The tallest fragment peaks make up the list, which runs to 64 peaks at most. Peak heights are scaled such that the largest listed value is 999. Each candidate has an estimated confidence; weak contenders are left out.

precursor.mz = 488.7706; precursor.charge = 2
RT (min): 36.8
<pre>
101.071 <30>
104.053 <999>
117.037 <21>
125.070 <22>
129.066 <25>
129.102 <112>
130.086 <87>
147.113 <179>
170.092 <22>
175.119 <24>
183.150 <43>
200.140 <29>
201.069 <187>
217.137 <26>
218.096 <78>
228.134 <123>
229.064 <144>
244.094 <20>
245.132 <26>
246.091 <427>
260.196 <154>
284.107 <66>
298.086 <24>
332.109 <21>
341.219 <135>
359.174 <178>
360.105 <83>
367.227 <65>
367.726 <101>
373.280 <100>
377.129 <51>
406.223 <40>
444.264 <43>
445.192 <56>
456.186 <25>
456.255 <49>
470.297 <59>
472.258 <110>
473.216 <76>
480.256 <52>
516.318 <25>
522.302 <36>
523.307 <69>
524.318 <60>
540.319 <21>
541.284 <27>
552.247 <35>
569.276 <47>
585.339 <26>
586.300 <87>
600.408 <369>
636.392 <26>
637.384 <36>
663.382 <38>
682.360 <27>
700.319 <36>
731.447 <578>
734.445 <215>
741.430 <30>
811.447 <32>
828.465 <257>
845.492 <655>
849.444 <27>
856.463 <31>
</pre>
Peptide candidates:
#1 MNMLNLLK (confidence 0.99)
PTMs: none; Formula: C42H77N11O11S2; Precursor error: +2.2 ppm; Share of listed intensity explained: 74%; Backbone bonds with an ion: 6 of 7; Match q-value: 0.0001; Organism: Akkermansia muciniphila; Measured neutral mass: 975.527 Da; Order not shown by the fragments: L4-N5
Peaks accounted for:
- y1+ +K, 147.113
- y2+ +L, 260.196
- y3+ +L, 373.280
- y5+ +LN, 600.408
- y6+ +M, 731.447
- y7+ +N, 845.492
- b2+ +MN, 246.091
- b3+ +M, 377.129
- y1-H2O+, 129.102
- y1-NH3+, 130.086
- y4-NH3+, 470.297
- y7-NH3+, 828.465
- b2-NH3+, 229.064
- b3-NH3+, 360.105
- b6-NH3+, 700.319
- a2+, 218.096
- prec-NH3++, 480.256
- internal LN-CO, 200.140
- internal ML-CO, 217.137
- internal LN, 228.134
- internal ML, 245.132
- internal LNL, 341.219
- internal NML, 359.174
- internal MLNL, 472.258
- internal NMLN, 473.216
- immonium M, 104.053

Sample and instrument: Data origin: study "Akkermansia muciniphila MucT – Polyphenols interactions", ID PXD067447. Taxon: Akkermansia muciniphila ATCC BAA-835. Sample details: strain: MucT (ATCC BAA-835); material: cells; medium: basal medium; treatment: vehicle control; time: 12 h. Proteins were digested with trypsin. Fragment spectra were generated by HCD and measured on Orbitrap Exploris 480.